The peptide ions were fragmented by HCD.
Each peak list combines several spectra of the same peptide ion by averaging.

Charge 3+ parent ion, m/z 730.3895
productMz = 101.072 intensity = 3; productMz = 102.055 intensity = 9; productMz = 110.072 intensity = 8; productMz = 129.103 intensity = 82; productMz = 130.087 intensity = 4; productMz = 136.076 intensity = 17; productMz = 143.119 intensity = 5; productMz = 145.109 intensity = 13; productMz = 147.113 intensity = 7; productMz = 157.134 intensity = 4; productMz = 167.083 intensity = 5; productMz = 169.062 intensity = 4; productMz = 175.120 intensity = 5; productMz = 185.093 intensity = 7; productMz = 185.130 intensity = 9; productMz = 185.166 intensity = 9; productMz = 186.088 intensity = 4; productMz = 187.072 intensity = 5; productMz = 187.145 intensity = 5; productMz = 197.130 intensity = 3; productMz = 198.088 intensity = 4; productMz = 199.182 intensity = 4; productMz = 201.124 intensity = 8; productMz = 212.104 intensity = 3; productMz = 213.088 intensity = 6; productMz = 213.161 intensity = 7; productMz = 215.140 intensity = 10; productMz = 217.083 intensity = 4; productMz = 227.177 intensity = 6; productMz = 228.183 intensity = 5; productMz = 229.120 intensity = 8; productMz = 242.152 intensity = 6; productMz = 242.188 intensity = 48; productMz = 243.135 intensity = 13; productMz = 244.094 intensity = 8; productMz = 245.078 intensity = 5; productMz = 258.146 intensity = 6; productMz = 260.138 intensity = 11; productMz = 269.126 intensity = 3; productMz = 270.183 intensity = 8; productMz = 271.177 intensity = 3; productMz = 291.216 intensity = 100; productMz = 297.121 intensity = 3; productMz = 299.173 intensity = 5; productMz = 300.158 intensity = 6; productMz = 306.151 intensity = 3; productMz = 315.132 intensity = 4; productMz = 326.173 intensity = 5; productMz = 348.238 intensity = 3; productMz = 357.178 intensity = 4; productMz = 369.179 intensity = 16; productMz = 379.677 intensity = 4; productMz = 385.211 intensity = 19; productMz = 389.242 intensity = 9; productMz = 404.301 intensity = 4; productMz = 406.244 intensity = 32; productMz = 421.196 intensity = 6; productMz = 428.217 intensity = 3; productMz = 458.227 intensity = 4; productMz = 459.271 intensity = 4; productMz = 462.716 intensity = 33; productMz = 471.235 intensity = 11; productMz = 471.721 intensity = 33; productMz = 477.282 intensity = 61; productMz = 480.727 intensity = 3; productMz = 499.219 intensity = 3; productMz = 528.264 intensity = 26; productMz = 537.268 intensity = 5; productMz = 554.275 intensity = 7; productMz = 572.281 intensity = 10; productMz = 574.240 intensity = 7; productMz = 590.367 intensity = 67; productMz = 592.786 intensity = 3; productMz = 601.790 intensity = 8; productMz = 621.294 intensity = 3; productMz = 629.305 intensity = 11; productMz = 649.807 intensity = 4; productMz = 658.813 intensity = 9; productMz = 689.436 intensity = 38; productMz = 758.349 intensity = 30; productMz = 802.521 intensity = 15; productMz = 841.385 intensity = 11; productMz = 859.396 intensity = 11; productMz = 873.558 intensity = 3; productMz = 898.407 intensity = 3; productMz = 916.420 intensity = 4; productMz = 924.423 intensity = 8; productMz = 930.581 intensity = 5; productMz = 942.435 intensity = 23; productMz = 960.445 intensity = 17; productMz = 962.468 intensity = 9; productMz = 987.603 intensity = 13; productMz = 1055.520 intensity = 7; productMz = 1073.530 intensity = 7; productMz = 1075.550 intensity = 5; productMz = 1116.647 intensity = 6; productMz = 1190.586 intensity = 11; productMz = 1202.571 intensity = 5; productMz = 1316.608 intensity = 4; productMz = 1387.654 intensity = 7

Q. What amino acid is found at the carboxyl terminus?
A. Lysine (K).

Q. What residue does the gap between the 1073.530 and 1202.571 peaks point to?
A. Difference 129.041, in line with glutamate (E) (residue mass 129.043).

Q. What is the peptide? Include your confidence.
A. [iTRAQ4plex]-DPNTGETTLEGGALVLADK[iTRAQ4plex] - 99%

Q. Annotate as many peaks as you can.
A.
mz,ion
291.216,y1
406.244,y2
477.282,y3
590.367,y4
689.436,y5
802.521,y6
873.558,y7
930.581,y8
987.603,y9
1116.647,y10
260.138,b1
471.235,b3
572.281,b4
629.305,b5
758.349,b6
859.396,b7
960.445,b8
1073.530,b9
1202.571,b10
1316.608,b12
1387.654,b13
459.271,y3-18
554.275,b4-18
841.385,b7-18
942.435,b8-18
1055.520,b9-18
157.134,internal-AL-28
169.062,internal-GE-18
185.130,internal-AL
185.166,internal-LV-28
186.088,internal-GGA
187.072,internal-GE
187.145,internal-TL-28
197.130,internal-TL-18
212.104,internal-PN
213.161,internal-LV
215.140,internal-TL
242.152,internal-GAL
243.135,internal-LE
244.094,internal-EGG
299.173,internal-GGAL
300.158,internal-LEG
315.132,internal-EGGA
357.178,internal-LEGG
499.219,internal-PNTGE
102.055,E immonium
145.109,tag ion

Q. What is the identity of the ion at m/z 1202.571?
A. m/z: 1202.571 | Ion: b10 | Description: the first 10 residues (DPNTGETTLE), charge 1+